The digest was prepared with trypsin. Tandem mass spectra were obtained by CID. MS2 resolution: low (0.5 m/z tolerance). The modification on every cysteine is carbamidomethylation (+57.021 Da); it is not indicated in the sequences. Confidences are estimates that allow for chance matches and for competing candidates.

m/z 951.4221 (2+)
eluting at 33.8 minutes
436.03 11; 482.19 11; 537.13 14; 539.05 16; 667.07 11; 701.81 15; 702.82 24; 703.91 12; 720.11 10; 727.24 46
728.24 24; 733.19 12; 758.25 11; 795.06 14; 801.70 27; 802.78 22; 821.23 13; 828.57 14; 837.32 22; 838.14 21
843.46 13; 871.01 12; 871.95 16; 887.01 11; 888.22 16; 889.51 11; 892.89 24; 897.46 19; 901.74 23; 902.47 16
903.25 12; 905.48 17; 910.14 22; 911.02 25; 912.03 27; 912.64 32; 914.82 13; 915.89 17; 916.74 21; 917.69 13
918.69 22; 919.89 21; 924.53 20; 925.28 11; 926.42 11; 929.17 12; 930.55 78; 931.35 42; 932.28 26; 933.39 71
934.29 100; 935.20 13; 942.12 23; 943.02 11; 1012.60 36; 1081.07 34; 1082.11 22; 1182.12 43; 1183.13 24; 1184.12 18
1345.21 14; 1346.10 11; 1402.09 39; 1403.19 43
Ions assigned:
436.03 → y4
537.13 → y5 +T
795.06 → y7 +EE
910.14 → y8 +D
1081.07 → y10 +GN
1182.12 → y11 +T
1345.21 → y12 +Y
1402.09 → y13 +G
758.25 → y14 2+ +L
801.70 → y15 2+ +S
837.32 → y16 2+ +A
720.11 → b7
821.23 → b8 +T
539.05 → b6-H2O
942.12 → prec-H2O 2+
1082.11 → y10 isotope
1183.13 → y11 isotope
1346.10 → y12 isotope
Match: EVASLGYTGNDEETSSSR
Confidence in the match: high
Modified residues: none | Chemical formula: C76H120N22O35 | Error: +0.5 ppm | Share of listed intensity explained: 25% | Backbone bonds with an ion: 11 of 17 | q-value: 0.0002 | Measured neutral mass: 1900.830 Da | Order taken from the database: E1-V2, G9-N10, S15-R18